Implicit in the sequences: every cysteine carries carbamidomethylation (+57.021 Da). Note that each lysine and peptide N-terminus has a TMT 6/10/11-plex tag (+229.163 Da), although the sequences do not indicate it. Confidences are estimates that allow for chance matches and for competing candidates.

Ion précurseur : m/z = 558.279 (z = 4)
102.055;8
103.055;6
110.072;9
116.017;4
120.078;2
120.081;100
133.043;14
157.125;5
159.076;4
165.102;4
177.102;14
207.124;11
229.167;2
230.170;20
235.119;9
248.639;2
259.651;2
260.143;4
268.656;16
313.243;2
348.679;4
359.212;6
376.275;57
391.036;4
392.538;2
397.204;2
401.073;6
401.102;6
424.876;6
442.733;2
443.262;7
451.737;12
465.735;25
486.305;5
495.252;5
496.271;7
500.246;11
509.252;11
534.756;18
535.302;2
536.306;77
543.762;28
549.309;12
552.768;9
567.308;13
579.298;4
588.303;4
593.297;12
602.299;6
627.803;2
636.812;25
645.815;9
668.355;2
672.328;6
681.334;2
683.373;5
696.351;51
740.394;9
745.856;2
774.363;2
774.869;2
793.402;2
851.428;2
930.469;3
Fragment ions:
102.055,E immonium
110.072,H immonium
120.081,F immonium
133.043,C(cam) immonium
159.076,int. SA
207.124,int. PH-CO
230.170,cleaved tag
235.119,int. PH
248.639,b2²⁺
260.143,y2-NH3²⁺
268.656,y2²⁺
348.679,b4²⁺
359.212,b1
376.275,y1
397.204,b5²⁺
465.735,b6²⁺
496.271,b2
500.246,b7-H2O²⁺
509.252,b7²⁺
536.306,y2
543.762,b8-H2O²⁺
552.768,b8²⁺
567.308,b3
593.297,b9-H2O²⁺
602.299,b9²⁺
636.812,b10-H2O²⁺
645.815,b10²⁺
668.355,a4
672.328,b11-H2O²⁺
681.334,b11²⁺
683.373,y3
696.351,b4
740.394,y4
745.856,b12²⁺
774.363,b13²⁺
774.869,b13²⁺ isotope
793.402,b5
851.428,y5-H2O
930.469,b6
Leading candidate: EHAEPHSSVSAEGFCK
Chance of being right: 99%
Alternative assignments: nothing close
Molecular formula: C90[13C]8H150N24[15N]2O31S; Theoretical neutral mass: 2229.0890 Da; Share of listed intensity explained: 81%; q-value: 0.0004; Protein: Senataxin (Setx, A0A8I5ZYQ6); Protein positions: 1130-1145

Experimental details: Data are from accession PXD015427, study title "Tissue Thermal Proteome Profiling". Biological source: Rattus norvegicus. Peptides were produced with trypsin as the protease. Note that the data were acquired on Q Exactive with HCD fragmentation.